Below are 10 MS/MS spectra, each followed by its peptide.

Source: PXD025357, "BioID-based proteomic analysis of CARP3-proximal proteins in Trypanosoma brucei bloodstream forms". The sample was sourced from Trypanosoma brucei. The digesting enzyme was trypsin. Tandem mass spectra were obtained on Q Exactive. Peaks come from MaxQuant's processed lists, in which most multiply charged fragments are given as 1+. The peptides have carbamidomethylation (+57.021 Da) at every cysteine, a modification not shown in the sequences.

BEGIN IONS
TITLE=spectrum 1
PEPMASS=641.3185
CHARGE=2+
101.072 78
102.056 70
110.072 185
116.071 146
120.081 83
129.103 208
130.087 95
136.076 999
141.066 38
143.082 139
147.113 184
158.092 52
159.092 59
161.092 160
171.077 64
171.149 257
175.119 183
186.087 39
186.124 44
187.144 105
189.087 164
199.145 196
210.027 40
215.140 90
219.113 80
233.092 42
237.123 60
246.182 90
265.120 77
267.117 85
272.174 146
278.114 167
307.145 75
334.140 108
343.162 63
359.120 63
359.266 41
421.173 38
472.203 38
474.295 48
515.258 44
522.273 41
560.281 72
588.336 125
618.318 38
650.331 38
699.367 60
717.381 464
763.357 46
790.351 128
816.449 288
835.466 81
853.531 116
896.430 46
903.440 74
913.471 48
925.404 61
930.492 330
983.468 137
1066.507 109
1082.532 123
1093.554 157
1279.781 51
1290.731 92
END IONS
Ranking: {"STYNVENDIVK": "99%"}
Precursor error: -1.9 ppm; Matched intensity: 54%; Backbone bonds with an ion: 9 of 10; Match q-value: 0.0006; Precursor neutral mass: 1280.622 Da
Fragment annotation:
136.076 → imm(Y)
717.381 → y_6
930.492 → y_8
816.449 → y_7
129.103 → y_1-H2O
147.113 → y_1
278.114 → int. YN
189.087 → b_2
161.092 → a_2
1093.554 → y_9
588.336 → y_5
334.140 → b_3-H2O
130.087 → y_1-NH3
246.182 → y_2
265.120 → int. TY
102.056 → imm(E)
171.077 → b_2-H2O
359.120 → int. END
343.162 → int. NVE
237.123 → int. TY-CO
699.367 → y_6-H2O
474.295 → y_4
913.471 → y_8-NH3
359.266 → y_3
472.203 → int. ENDI

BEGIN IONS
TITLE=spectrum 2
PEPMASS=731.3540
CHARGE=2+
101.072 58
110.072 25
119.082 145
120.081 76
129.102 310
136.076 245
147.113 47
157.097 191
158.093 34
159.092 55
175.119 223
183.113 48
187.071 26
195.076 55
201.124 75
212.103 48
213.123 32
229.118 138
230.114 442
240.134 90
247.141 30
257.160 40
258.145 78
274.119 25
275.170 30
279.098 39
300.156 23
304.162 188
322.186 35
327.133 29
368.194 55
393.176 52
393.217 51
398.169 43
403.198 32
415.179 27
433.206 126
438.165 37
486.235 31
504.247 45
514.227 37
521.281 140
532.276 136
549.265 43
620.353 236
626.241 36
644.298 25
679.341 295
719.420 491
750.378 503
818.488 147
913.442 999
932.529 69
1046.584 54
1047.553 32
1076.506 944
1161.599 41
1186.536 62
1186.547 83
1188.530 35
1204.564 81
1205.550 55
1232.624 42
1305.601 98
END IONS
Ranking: {"GVTQYYAFVEER": "99%"}
Precursor error: -0.1 ppm; Matched intensity: 71%; Backbone bonds with an ion: 10 of 11; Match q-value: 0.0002; Precursor neutral mass: 1460.693 Da
Fragment annotation:
913.442 → y_7
1076.506 → y_8
750.378 → y_6
230.114 → int. TQ
129.102 → a_2
679.341 → y_5
136.076 → imm(Y)
175.119 → y_1
157.097 → b_2
304.162 → y_2
229.118 → int. VE
532.276 → y_4
433.206 → y_3
1305.601 → y_10
240.134 → b_3-H2O
1186.547 → y_9-H2O
1204.564 → y_9
258.145 → b_3
120.081 → imm(F)
201.124 → int. VT
101.072 → imm(Q)
368.194 → b_4-H2O
393.176 → int. TQY
212.103 → int. TQ-H2O
183.113 → int. VT-H2O
398.169 → int. YYA
549.265 → b_5
158.093 → y_1-NH3
327.133 → int. YY
644.298 → y_10-H2O(2+)

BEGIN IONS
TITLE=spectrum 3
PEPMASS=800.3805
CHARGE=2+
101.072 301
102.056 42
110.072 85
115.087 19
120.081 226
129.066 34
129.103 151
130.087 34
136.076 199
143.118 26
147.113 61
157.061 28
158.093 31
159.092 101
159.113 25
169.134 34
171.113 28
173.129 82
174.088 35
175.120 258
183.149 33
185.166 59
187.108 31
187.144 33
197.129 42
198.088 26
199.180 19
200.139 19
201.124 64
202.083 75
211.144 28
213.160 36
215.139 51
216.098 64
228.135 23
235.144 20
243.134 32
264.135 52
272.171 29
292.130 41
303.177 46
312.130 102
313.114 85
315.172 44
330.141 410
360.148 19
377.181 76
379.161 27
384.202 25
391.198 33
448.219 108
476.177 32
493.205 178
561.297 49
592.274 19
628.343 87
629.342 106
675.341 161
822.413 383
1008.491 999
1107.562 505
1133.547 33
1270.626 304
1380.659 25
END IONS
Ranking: {"NSQYVWFNLASDR": "99%"}
Precursor error: -0.8 ppm; Matched intensity: 77%; Backbone bonds with an ion: 10 of 12; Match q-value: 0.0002; Precursor neutral mass: 1598.746 Da
Fragment annotation:
1008.491 → y_8
1107.562 → y_9
330.141 → b_3
822.413 → y_7
1270.626 → y_10
101.072 → imm(Q)
175.120 → y_1
120.081 → imm(F)
136.076 → imm(Y)
493.205 → b_4
675.341 → y_6
448.219 → y_4
312.130 → b_3-H2O
159.092 → imm(W)
313.114 → b_3-NH3
377.181 → y_3
202.083 → b_2
216.098 → int. SQ
264.135 → int. QY-CO
561.297 → y_5
292.130 → int. QY
174.088 → a_2
391.198 → int. QYV
476.177 → b_4-NH3
158.093 → y_1-NH3
379.161 → int. SQY
198.088 → int. SQ-H2O
228.135 → int. NL
592.274 → b_5
200.139 → int. NL-CO
360.148 → y_3-NH3

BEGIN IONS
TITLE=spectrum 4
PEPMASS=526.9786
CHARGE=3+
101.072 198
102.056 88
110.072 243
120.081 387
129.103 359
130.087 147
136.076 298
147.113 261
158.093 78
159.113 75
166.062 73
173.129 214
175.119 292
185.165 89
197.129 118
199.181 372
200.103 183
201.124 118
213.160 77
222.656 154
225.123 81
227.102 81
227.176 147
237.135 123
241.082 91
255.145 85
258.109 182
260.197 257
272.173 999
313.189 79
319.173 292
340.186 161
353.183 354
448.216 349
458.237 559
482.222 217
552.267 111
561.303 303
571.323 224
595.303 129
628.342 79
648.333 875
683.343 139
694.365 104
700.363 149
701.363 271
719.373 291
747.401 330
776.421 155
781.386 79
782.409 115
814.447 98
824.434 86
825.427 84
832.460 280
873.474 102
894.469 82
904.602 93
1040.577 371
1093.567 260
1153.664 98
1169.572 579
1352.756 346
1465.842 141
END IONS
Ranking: {"ILAQLPLRPDSDLK": "90%"}
Precursor error: -0.1 ppm; Matched intensity: 19%; Backbone bonds with an ion: 6 of 13; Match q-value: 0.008; Precursor neutral mass: 1577.914 Da
Fragment annotation:
199.181 → a_2
1040.577 → y_9
129.103 → y_1-H2O
1352.756 → y_12
147.113 → y_1
260.197 → y_2
101.072 → imm(Q)
227.176 → b_2
130.087 → y_1-NH3
1465.842 → y_13
1153.664 → y_10

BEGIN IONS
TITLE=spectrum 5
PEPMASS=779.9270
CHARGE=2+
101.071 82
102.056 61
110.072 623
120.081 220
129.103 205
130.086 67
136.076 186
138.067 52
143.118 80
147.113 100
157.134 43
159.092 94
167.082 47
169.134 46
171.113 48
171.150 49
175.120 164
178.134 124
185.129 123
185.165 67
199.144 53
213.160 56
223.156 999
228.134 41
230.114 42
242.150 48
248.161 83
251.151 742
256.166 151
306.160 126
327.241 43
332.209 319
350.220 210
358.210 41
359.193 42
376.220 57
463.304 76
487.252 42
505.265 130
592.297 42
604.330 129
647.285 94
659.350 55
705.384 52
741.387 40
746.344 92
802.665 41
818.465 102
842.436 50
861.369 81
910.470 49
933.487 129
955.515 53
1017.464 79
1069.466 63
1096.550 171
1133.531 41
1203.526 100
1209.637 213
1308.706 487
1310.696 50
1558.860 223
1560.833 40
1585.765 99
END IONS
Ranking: {"HIVLYDTIVEQTK": "99%"}
Precursor error: -0.5 ppm; Matched intensity: 70%; Backbone bonds with an ion: 11 of 12; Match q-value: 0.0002; Precursor neutral mass: 1557.839 Da
Fragment annotation:
223.156 → a_2
251.151 → b_2
110.072 → imm(H)
1308.706 → y_11
332.209 → b_3-H2O
1558.860 → prec
1209.637 → y_10
350.220 → b_3
129.103 → y_1-H2O
136.076 → imm(Y)
1096.550 → y_9
505.265 → y_4
604.330 → y_5
933.487 → y_8
818.465 → y_7
147.113 → y_1
248.161 → y_2
101.071 → imm(Q)
463.304 → b_4
130.086 → y_1-NH3
185.165 → int. IV-CO
102.056 → imm(E)
376.220 → y_3
213.160 → int. IV
955.515 → b_8
842.436 → b_7
487.252 → y_4-H2O
359.193 → y_3-NH3
230.114 → int. QT
358.210 → y_3-H2O
741.387 → b_6

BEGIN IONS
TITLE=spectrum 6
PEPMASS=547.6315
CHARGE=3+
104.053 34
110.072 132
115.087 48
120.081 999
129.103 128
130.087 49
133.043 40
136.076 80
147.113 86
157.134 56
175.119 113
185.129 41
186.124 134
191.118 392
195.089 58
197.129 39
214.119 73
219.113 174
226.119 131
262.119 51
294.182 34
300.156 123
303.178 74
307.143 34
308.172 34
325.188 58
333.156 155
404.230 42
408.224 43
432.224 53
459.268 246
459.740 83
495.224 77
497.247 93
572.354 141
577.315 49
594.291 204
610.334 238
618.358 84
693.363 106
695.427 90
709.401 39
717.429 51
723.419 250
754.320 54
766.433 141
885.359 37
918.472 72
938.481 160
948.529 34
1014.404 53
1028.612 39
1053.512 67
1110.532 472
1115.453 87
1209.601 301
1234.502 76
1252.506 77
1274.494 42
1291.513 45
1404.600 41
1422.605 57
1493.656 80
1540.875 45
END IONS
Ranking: {"NRPELLPQVVTSCK": "99%"}
Precursor error: +0.7 ppm; Matched intensity: 21%; Backbone bonds with an ion: 8 of 13; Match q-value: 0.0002; Precursor neutral mass: 1639.873 Da
Fragment annotation:
723.419 → b_6
610.334 → b_5
594.291 → y_5
129.103 → y_1-H2O
693.363 → y_6
497.247 → b_4
147.113 → y_1
459.740 → y_8(2+)
495.224 → y_4
918.472 → y_8
130.087 → y_1-NH3
133.043 → imm(C(cam))
948.529 → b_8
307.143 → y_2

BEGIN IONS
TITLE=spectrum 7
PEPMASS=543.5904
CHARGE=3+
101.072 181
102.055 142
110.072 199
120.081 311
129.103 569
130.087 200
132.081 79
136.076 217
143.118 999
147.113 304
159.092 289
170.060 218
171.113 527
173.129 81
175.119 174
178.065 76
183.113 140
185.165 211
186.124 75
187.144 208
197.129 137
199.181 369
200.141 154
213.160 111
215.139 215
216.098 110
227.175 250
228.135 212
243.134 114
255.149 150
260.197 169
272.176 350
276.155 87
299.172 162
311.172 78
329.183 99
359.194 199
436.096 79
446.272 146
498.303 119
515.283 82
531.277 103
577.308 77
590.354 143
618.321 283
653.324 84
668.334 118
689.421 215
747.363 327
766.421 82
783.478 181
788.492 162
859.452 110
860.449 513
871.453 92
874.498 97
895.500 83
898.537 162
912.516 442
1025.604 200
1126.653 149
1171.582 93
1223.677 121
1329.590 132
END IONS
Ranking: {"WICCDLIHTAPDK": "90%"}
Precursor error: +0.4 ppm; Matched intensity: 20%; Backbone bonds with an ion: 5 of 12; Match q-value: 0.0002; Precursor neutral mass: 1627.749 Da
Fragment annotation:
129.103 → y_1-H2O
272.176 → a_2
147.113 → y_1
159.092 → imm(W)
130.087 → y_1-NH3
110.072 → imm(H)
359.194 → y_3
1329.590 → y_11
668.334 → y_6
531.277 → y_5

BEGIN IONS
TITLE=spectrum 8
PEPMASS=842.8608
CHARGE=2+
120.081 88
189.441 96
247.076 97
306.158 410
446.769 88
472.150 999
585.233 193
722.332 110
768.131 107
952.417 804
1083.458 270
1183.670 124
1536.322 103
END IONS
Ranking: {"QNMDLMTELMGDMR": "90%"}
Precursor error: -1.1 ppm; Matched intensity: 83%; Backbone bonds with an ion: 4 of 13; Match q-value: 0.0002; Precursor neutral mass: 1683.707 Da
Fragment annotation:
472.150 → b_4-NH3
952.417 → y_8
306.158 → y_2
1083.458 → y_9
585.233 → b_5-NH3
722.332 → y_6
247.076 → int. MD

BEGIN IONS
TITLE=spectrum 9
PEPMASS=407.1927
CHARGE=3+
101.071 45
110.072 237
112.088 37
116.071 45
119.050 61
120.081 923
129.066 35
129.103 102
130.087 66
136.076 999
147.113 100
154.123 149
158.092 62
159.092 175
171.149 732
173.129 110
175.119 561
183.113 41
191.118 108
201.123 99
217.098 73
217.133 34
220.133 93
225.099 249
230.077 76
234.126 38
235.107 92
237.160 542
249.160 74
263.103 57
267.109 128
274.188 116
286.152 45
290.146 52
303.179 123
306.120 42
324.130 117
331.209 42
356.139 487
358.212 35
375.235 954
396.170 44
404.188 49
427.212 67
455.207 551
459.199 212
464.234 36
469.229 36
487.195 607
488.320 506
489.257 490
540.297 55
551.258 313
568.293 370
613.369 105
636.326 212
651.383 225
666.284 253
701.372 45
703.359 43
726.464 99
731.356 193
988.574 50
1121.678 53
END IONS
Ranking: {"HEGYPFWQR": "99%"}
Precursor error: -0.6 ppm; Matched intensity: 39%; Backbone bonds with an ion: 7 of 8; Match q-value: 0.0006; Precursor neutral mass: 1218.556 Da
Fragment annotation:
136.076 → imm(Y)
120.081 → imm(F)
487.195 → b_4
175.119 → y_1
489.257 → y_3
110.072 → imm(H)
636.326 → y_4
459.199 → b_7(2+)
159.092 → imm(W)
267.109 → b_2
303.179 → y_2
324.130 → b_3
158.092 → y_1-NH3
101.071 → imm(Q)
286.152 → y_2-NH3
306.120 → b_3-H2O
112.088 → imm(R-NH3)

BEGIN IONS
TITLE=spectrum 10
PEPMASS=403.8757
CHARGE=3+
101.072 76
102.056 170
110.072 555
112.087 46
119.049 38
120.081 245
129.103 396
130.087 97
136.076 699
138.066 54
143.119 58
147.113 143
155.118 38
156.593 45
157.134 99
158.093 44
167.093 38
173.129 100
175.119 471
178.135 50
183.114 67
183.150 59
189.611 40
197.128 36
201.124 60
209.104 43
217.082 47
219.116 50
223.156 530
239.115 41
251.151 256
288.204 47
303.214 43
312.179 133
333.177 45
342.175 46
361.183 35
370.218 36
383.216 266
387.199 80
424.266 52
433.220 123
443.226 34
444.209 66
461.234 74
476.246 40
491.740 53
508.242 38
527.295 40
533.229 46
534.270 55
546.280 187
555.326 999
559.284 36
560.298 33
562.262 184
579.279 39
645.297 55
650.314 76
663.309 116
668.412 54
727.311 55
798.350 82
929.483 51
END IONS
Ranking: {"KYTDAAVQADK": "99%"}
Precursor error: +1.3 ppm; Matched intensity: 23%; Backbone bonds with an ion: 6 of 10; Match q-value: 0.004; Precursor neutral mass: 1208.605 Da
Fragment annotation:
136.076 → imm(Y)
129.103 → y_1-H2O
147.113 → y_1
130.087 → y_1-NH3
650.314 → b_6
101.072 → imm(Q)
461.234 → y_4
444.209 → y_4-NH3
333.177 → y_3
579.279 → b_5
167.093 → y_3(2+)
508.242 → b_4
443.226 → y_4-H2O
560.298 → y_5